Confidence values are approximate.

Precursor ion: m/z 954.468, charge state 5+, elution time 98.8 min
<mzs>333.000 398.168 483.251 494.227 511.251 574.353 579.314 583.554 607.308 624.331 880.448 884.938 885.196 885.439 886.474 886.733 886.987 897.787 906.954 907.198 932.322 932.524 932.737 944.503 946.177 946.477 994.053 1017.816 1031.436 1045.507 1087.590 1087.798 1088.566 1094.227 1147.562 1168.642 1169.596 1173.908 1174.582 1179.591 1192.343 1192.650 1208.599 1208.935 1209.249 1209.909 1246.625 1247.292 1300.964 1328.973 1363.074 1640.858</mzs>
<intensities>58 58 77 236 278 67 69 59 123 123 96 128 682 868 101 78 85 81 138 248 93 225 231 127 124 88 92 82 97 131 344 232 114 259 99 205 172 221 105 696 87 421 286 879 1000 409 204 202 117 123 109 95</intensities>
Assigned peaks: 574.353 [y5], 1179.591 [y29+++], 1208.599 [y30+++], 398.168 [b4], 511.251 [b5], 624.331 [b6], 1031.436 [b9], 880.448 [y14-H2O++], 494.227 [b5-NH3], 607.308 [b6-NH3], 1208.935 [y30+++ isotope]
Sequence: GPENIIC[Carbamidomethyl]SC[Carbamidomethyl]ISPC[Carbamidomethyl]GSWIAYSTVSRFFLYRLNYEHDNISLK via the M+1 peak
Est. probability: 0.55
Measured neutral mass: 4767.304 Da (M+1 peak)

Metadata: Sample source (organism): Homo sapiens. The protease used was trypsin. Dissociation method: HCD.